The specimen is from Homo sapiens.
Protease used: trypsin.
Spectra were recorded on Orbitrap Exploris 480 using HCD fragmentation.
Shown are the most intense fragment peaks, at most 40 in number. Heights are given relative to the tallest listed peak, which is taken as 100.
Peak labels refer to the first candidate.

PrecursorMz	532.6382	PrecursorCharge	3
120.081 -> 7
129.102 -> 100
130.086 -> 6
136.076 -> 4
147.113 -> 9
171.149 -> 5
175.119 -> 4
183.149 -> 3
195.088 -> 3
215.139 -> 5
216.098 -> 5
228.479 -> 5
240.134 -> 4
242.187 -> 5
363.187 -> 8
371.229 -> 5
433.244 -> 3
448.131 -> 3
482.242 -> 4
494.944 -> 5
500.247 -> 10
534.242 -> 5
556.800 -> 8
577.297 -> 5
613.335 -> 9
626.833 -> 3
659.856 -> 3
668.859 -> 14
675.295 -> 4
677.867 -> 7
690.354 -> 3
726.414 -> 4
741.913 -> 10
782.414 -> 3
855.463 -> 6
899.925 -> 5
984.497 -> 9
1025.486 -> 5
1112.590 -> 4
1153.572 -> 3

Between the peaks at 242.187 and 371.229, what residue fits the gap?
Peak-to-peak difference 129.042; matches glutamate (E), residue mass 129.043.

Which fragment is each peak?
129.10	y1-H2O
668.86	y11-H2O++
500.25	y4
741.91	y12++
147.11	y1
613.34	y5
984.50	y8
556.80	y9++
363.19	y3
677.87	y11++
130.09	y1-NH3
855.46	y7
371.23	b3
494.94	y12+++
242.19	b2
726.41	y6
1112.59	y9

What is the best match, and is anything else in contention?
#1 LKEIKEELLHSEK (prob. 99%)